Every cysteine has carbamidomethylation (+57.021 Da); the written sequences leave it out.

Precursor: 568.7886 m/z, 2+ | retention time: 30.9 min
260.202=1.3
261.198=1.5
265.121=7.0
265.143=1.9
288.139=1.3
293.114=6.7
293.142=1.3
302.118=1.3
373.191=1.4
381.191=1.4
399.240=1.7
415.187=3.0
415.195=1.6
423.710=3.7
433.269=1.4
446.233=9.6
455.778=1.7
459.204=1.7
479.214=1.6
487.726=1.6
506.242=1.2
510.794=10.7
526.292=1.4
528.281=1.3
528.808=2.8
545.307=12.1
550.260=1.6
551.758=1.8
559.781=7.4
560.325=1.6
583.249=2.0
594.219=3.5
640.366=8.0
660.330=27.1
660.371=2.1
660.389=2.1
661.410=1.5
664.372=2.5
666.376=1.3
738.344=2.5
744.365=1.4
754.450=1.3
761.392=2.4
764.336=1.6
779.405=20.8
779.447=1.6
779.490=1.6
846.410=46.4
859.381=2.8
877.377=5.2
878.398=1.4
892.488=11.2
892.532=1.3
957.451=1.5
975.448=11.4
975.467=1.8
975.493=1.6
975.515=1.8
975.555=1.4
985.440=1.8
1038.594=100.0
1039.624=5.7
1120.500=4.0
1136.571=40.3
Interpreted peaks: 260.20 [y2], 399.24 [b3], 559.78 [p-H2O++], 640.37 [y6-H3PO4], 664.37 [b6-H3PO4], 738.34 [y6], 779.41 [b7-H3PO4], 859.38 [b7-H2O], 877.38 [b7], 892.49 [b8-H3PO4], 1136.57 [p]
Possible sequences:
1) ERLPS(+79.97)VDLK | firm
Molecular formula: C46H82N13O18P | Theoretical neutral mass: 1135.5638 Da | Precursor mass error: -1.0 ppm | Matched intensity: 25% | Backbone bonds with an ion: 2 of 8 | Taxon: Homo sapiens | Stretches of unproven order: E1-L3, P4-D7, L8-K9

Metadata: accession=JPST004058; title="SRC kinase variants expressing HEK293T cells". Material from Homo sapiens was analysed. Sample conditions: strain: HEK293T; material: cell lysate; extract: TiO2 phosphopeptide enrichment. Enzyme used for proteolysis: trypsin.